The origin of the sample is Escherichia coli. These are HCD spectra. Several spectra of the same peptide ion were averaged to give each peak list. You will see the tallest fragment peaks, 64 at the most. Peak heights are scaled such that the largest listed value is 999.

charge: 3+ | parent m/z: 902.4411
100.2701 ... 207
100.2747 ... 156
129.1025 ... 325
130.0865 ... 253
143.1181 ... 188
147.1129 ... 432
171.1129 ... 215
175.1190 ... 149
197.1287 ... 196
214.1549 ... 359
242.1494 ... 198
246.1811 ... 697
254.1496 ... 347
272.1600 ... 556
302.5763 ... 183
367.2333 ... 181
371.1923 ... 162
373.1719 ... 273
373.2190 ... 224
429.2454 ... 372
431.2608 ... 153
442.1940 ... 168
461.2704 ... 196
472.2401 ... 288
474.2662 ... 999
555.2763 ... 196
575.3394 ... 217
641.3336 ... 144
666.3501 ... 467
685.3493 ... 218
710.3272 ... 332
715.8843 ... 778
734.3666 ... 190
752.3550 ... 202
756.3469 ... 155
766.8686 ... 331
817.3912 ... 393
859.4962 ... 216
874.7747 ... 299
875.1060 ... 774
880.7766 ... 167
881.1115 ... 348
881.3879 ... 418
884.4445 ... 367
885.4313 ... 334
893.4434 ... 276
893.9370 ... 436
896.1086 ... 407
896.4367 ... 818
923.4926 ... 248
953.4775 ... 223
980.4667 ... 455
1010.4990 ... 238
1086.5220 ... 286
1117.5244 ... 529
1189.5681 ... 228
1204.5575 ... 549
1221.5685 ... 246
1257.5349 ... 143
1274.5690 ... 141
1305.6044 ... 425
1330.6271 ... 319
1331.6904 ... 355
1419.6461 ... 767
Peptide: QLEQEQM[Oxidation]KQ[Deamidated]DVPSFRPGDTVEVK
Conf.: low, 60%
Also possible: QLEQEQ[Deamidated]M[Oxidation]KQDVPSFRPGDTVEVK [very low, 15%]; QLEQ[Deamidated]EQM[Oxidation]KQDVPSFRPGDTVEVK [very low, 15%]
These differ only in where the modification sits.
Assignments (top candidate):
ion	m/z
precursor-H2O^3+	896.4367
y13^2+	715.8843
y2	246.1811
y12^2+	666.3501
y1	147.1129
a2	214.1549
y12	1331.6904
precursor-CH4SO^3+	881.1115
y1-H2O	129.1025
KQ[Deamidated]DV internal	472.2401
KQ[Deamidated]D internal	373.1719
y1-NH3	130.0865
b21-H2O^2+	1221.5685
y5	575.3394
b2	242.1494
b3	371.1923
b6	756.3469
b10-H2O	1257.5349